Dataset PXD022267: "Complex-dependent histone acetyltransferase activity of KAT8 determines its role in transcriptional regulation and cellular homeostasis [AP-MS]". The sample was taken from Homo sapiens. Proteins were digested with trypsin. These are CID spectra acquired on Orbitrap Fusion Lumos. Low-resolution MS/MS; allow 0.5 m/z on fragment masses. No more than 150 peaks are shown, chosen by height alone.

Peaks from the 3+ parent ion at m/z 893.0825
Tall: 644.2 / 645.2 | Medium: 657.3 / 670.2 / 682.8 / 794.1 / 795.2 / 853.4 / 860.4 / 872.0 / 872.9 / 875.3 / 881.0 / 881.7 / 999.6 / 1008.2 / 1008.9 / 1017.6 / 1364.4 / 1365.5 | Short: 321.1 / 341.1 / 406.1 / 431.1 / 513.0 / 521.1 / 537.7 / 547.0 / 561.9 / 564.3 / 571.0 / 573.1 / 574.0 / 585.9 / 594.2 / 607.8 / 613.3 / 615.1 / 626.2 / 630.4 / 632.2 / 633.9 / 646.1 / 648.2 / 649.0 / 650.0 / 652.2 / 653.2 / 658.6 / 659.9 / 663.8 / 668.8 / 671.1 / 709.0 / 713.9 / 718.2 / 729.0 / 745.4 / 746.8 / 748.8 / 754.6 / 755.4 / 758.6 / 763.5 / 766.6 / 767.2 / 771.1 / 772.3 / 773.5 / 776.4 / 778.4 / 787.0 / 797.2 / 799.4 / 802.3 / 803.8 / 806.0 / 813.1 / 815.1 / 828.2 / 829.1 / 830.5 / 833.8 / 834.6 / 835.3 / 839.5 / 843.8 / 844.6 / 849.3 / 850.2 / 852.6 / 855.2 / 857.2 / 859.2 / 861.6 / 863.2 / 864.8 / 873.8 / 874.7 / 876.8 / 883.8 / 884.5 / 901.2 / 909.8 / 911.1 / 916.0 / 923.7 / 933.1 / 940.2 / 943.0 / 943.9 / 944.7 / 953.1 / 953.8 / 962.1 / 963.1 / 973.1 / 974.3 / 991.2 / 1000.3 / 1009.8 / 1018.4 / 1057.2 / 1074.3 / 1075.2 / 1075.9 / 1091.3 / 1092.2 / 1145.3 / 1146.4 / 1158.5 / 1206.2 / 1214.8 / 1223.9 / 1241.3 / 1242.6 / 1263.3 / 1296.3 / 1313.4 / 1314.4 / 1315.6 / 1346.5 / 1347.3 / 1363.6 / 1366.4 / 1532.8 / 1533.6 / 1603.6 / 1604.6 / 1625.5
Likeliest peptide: [TMTpro]-SEDGTPAEDGTPAATGGSQPPSMGR 0.99
Chemical formula: C102[13C]7H174N30[15N]2O44S; Calculated monoisotopic mass: 2676.2258 Da; Share of listed intensity explained: 39%; Bonds covered: 11 of 24; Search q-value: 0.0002; Protein match: Myb-binding protein 1A (MYBBP1A, Q9BQG0); Position in protein: 1186-1210; Measured neutral mass: 2676.226 Da
Fragment assignments:
* 521.1 = b2
* 547.0 = y5
* 644.2 = y6
* 645.2 = y6+i
* 657.3 = y14(2+)
* 682.8 = b11(2+)
* 772.3 = y7
* 794.1 = y17(2+) or b5
* 853.4 = b15(2+)
* 859.2 = y8
* 881.7 = b16(2+)
* 1008.2 = b19-H2O(2+)
* 1017.6 = b19(2+)
* 1091.3 = b8
* 1092.2 = b8+i
* 1145.3 = y12
* 1364.4 = b11
* 1365.5 = b11+i
* 1603.6 = b14
* 1604.6 = b14+i